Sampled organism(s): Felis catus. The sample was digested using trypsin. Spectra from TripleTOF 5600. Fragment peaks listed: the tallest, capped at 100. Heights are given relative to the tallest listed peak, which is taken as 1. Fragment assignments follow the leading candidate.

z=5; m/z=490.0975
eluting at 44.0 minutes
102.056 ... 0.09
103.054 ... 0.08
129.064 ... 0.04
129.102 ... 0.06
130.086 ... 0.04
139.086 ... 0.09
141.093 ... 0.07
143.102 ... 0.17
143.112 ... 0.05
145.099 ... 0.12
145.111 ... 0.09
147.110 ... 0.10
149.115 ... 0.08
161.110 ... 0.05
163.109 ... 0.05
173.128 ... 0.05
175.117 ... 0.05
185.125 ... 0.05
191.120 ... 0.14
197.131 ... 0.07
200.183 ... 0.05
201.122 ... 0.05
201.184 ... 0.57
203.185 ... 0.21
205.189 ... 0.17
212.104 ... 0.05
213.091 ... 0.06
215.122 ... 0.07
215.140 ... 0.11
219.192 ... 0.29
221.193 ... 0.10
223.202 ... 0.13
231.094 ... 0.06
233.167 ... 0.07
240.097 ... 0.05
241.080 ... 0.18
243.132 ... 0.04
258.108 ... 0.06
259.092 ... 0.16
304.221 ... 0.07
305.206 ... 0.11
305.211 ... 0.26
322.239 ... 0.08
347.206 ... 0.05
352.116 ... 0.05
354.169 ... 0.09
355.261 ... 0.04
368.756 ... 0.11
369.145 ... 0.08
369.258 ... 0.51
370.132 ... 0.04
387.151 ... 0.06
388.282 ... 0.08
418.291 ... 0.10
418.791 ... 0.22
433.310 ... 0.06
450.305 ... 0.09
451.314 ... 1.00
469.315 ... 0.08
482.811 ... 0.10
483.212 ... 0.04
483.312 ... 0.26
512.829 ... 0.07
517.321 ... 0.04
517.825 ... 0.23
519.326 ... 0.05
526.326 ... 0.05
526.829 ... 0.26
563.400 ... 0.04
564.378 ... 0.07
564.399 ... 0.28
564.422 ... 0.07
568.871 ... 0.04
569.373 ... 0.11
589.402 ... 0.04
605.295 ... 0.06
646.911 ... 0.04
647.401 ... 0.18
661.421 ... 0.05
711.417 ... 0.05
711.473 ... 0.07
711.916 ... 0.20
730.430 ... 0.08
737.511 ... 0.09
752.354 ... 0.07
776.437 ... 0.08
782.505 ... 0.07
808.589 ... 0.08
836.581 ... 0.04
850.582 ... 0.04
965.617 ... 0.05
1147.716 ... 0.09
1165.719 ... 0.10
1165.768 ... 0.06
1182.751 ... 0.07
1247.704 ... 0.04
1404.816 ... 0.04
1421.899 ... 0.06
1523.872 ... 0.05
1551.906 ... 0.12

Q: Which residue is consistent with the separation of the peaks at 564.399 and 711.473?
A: Observed difference: 147.074. Matching residue: phenylalanine (F). Residue mass: 147.068.

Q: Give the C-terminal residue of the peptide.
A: Lysine [K].

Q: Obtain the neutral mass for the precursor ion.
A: The m/z less the proton mass (1.00728), all multiplied by 5, is 2445.451 Da.

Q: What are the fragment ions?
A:
m/z 451.314: y_1
m/z 564.399: y_2
m/z 711.473: y_3
m/z 782.505: y_4
m/z 737.511: b_1
m/z 369.258: b_1²⁺
m/z 836.581: b_2
m/z 418.791: b_2²⁺
m/z 965.617: b_3
m/z 483.312: b_3²⁺
m/z 526.829: b_4²⁺
m/z 1165.719: b_5
m/z 647.401: b_6²⁺
m/z 711.916: b_7²⁺
m/z 776.437: b_8²⁺
m/z 517.825: b_4-H2O²⁺
m/z 1147.716: b_5-H2O
m/z 1404.816: b_7-H2O
m/z 808.589: a_2
m/z 387.151: internal-QEE
m/z 102.056: imm E
m/z 305.211: tag ion

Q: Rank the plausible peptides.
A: (+304.21)-K(+304.21)VESLQEEIAFLK(+304.21) - 99%

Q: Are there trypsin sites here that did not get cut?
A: 1 left uncut: after K1.

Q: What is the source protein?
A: Vimentin (VIM, A0ABI7YXG4), residues 223 to 235.

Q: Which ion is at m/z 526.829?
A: Peak at m/z 526.829, assigned b_4²⁺: the first 4 residues (KVES), charge 2+.

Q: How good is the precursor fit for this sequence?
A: Calculation gives m/z 490.0995, hence an error of -4.1 ppm.